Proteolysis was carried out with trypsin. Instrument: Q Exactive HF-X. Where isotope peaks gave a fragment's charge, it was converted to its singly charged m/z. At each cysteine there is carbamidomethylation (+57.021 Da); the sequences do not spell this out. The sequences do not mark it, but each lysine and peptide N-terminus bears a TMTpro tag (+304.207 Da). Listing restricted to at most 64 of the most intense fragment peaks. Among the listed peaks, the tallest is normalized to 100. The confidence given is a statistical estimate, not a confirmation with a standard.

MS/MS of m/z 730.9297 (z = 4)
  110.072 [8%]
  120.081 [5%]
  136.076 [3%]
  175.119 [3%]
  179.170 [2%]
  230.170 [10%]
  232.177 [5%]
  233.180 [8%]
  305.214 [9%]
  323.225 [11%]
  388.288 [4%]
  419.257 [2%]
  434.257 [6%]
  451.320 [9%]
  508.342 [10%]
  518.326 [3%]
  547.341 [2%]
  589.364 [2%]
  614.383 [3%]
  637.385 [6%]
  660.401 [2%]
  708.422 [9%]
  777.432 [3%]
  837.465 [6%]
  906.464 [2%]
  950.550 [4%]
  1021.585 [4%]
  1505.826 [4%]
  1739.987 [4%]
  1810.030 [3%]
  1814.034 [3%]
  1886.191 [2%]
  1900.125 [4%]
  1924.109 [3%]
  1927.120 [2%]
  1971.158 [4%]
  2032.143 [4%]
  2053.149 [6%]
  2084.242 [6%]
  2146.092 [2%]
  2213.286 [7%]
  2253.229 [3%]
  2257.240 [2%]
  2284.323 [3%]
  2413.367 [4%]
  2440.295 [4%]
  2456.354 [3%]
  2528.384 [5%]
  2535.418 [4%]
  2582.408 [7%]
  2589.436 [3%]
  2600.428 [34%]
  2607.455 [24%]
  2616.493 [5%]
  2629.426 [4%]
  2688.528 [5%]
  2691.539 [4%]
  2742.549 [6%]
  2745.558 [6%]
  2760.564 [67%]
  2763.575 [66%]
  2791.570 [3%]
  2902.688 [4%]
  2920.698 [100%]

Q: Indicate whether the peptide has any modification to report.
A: No, nothing to report.

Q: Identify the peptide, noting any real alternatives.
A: ELTEEEKKALEAEGK
Confidence: near certain, 99%
Close rivals: -

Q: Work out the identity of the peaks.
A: 305.214 = whole tag, 434.257 = b1, 451.320 = y1, 508.342 = y2, 547.341 = b2, 637.385 = y3, 708.422 = y4, 777.432 = b4, 837.465 = y5, 950.550 = y6, 1021.585 = y7, 1886.191 = y9, 1900.125 = b8, 1971.158 = b9, 2084.242 = b10, 2213.286 = b11, 2284.323 = b12, 2413.367 = b13, 2920.698 = p